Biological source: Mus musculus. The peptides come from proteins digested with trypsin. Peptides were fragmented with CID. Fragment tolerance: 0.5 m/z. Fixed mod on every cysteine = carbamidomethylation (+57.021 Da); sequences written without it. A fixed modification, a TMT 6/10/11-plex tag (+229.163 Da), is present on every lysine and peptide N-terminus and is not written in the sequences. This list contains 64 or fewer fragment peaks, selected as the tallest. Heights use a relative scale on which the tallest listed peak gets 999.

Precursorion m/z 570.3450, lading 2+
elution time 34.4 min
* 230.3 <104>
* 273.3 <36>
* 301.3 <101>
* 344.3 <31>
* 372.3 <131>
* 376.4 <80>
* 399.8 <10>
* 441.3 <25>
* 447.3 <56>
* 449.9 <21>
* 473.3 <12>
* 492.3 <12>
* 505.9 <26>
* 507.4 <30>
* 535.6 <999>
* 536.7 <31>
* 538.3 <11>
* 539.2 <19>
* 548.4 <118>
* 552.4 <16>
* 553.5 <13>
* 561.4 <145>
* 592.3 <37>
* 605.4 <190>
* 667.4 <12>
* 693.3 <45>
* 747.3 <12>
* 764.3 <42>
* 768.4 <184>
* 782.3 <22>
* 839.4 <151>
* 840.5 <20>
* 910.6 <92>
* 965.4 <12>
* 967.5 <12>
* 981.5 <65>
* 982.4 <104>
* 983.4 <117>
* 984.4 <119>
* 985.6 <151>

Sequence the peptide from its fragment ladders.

The precursor ion at m/z 570.3450 carries charge 2+, so its neutral mass is 1138.675 Da.

The y-ion series, read from the C-terminus, with a start of 19.018 (water plus a proton):
y1 376.4: +357.4 = K(+229.16)
y2 447.3: +70.9 = A
y3 548.4: +101.1 = T
y4 605.4: +57.0 = G
y5 768.4: +163.0 = Y
y6 839.4: +71.0 = A
Subtract the last y ion from the whole peptide (MH+): 300.3 = A with the terminal +229.16

Beginning at a proton (1.007), read the b ions from the N-terminus:
b1 301.3: +300.3 = A with the terminal +229.16
b2 372.3: +71.0 = A
b3 535.6: +163.3 = Y
b4 592.3: +56.7 = G
b5 693.3: +101.0 = T
b6 764.3: +71.0 = A
Remainder from the last b ion to MH+ minus water: 357.4 = K(+229.16)

Peptide matched to the spectrum: AAYGTAK, computed mass 1138.675 Da.

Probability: 99%
Ions assigned:
273.3: a1+
301.3: b1+
344.3: a2+
372.3: b2+
376.4: y1+
447.3: y2+
507.4: a3+
535.6: b3+
536.7: b3+ 13C
548.4: y3+
561.4: precursor-H2O++
592.3: b4+
605.4: y4+
693.3: b5+
764.3: b6+
768.4: y5+
839.4: y6+
840.5: y6+ 13C